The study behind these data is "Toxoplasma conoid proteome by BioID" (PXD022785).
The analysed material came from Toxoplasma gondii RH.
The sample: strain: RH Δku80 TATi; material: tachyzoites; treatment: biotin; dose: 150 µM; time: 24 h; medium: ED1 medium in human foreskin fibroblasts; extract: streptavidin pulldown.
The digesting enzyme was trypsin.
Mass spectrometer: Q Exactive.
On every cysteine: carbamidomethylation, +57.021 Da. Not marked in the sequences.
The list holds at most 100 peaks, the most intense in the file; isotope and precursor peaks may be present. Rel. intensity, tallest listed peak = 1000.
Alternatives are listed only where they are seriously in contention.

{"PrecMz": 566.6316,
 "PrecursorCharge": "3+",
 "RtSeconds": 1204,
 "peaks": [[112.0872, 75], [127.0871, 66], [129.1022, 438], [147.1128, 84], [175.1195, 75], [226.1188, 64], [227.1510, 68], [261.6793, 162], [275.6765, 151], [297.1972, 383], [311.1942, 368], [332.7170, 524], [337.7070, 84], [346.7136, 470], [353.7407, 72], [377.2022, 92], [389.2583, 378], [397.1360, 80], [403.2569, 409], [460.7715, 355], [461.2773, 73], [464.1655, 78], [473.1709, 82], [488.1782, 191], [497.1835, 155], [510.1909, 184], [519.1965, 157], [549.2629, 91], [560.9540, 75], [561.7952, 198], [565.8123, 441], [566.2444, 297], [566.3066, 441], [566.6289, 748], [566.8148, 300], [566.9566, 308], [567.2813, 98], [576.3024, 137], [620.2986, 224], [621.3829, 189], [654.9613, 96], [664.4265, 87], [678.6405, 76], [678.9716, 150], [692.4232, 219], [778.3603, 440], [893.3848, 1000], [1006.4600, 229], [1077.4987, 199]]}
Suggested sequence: RKPPAAALDSDAQTEK - confident, 99%
PTMs: none | Molecular formula: C71H120N22O26 | Precursor mass error: -0.8 ppm | Bonds covered: 8 of 15 | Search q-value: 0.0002 | Protein match: C2 domain-containing protein (TGRH88_035780, A0A7J6K7L0) | Residues: 565-580 | Measured neutral mass: 1696.873 Da | Order not shown by the fragments: R1-A5, S10-D11, A12-Q13, T14-E15
Annotation:
- immonium R-NH3, 112.0872
- y1-H2O, 129.1022
- y1, 147.1128
- b5^2, 275.6765
- b6^2, 311.1942
- b7-H2O^2, 337.7070
- b7^2, 346.7136
- y3, 377.2022
- b8^2, 403.2569
- b9^2, 460.7715
- b9^2 M+1, 461.2773
- p-NH3^3, 560.9540
- b11^2, 561.7952
- p^3, 566.6289
- y5, 576.3024
- b6, 621.3829
- a7, 664.4265
- b7, 692.4232
- y7, 778.3603
- y8, 893.3848
- y9, 1006.4600
- y10, 1077.4987